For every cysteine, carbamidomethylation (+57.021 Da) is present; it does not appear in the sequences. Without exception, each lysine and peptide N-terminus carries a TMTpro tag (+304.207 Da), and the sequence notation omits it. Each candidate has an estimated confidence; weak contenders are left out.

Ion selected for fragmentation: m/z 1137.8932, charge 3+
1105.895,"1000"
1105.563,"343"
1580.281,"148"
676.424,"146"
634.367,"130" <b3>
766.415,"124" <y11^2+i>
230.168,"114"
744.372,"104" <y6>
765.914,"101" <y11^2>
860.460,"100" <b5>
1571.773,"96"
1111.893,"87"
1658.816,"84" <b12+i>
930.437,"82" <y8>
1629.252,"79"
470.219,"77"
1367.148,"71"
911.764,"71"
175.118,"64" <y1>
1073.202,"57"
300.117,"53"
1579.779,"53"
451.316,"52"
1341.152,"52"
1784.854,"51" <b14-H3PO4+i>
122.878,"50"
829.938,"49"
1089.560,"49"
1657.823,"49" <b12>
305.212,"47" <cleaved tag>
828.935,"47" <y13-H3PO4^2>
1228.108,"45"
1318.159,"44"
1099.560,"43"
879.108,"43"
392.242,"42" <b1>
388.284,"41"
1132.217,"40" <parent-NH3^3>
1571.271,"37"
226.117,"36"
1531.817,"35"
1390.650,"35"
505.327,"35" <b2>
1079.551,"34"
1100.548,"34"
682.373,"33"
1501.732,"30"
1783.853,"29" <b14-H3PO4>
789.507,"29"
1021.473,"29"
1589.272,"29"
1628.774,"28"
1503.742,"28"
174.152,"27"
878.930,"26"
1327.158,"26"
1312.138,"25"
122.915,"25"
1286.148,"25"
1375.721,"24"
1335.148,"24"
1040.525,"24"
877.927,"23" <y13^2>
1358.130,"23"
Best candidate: SLEPEPQQSLEDGS[+79.9663]PAKGEPSQAWR
Match confidence: strong, 90%
Mods: phosphorylation on S14; Molecular formula: C132[13C]14H230N35[15N]4O52P; Calculated monoisotopic mass: 3410.6641 Da; Explained intensity: 25%; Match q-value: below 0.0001; From protein: Protein HID1 (HID1, Q8IV36); Position in protein: 640-664; Neutral mass: 3410.658 Da; Order not fixed by the main ion series: P4-E5, P6-D12, G13-S14, P15-K17, G18-E19, P20-W24

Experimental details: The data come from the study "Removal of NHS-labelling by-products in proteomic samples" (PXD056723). The study's record names Homo sapiens and Bos taurus. Experimental condition: strain: Expi293; material: cell line tryptic peptides; treatment: pooled quench conditions; extract: phosphopeptide enriched (Zr IMAC); pooled channels: Tris, hydroxylamine, methylamine quench. enzyme=trypsin. These are HCD spectra acquired on Orbitrap Ascend.